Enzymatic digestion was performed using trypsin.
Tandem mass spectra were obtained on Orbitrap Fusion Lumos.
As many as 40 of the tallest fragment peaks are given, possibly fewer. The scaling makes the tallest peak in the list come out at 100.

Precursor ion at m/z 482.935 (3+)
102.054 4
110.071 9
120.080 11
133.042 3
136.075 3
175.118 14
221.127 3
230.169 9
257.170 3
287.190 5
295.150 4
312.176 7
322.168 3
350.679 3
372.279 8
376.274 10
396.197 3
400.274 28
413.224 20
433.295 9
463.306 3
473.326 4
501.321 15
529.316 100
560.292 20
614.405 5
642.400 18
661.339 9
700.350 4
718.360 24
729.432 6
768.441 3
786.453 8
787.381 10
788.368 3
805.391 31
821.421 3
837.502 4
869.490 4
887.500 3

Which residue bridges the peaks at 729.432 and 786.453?
Observed difference: 57.021. Matching residue: glycine (G). Residue mass: 57.021.

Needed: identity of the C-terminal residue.
Arginine [R].

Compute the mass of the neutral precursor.
1445.783 Da, from (m/z − 1.00728) × 3.

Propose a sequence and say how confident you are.
(+229.16)-GLEISGTFTHR
Match probability: 0.99
Other contenders: none in contention

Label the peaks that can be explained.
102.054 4 imm(E)
110.071 9 imm(H)
120.080 11 imm(F)
133.042 3 unassigned
136.075 3 unassigned
175.118 14 y1
221.127 3 unassigned
230.169 9 tag ion
257.170 3 unassigned
287.190 5 b1
295.150 4 y2-NH3
312.176 7 y2
322.168 3 y5-H2O++
350.679 3 y6-H2O++
372.279 8 a2
376.274 10 unassigned
396.197 3 y3-NH3
400.274 28 b2
413.224 20 y3
433.295 9 unassigned
463.306 3 unassigned
473.326 4 unassigned
501.321 15 a3
529.316 100 b3
560.292 20 y4
614.405 5 a4
642.400 18 b4
661.339 9 y5
700.350 4 y6-H2O
718.360 24 y6
729.432 6 b5
768.441 3 b6-H2O
786.453 8 b6
787.381 10 y7-H2O
788.368 3 y7-NH3
805.391 31 y7
821.421 3 unassigned
837.502 4 unassigned
869.490 4 b7-H2O
887.500 3 b7

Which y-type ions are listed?
y1, y2, y3, y4, y5, y6 and y7.

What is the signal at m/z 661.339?
Peak m/z 661.339 -> y5: the last 5 residues (TFTHR), charge 1+.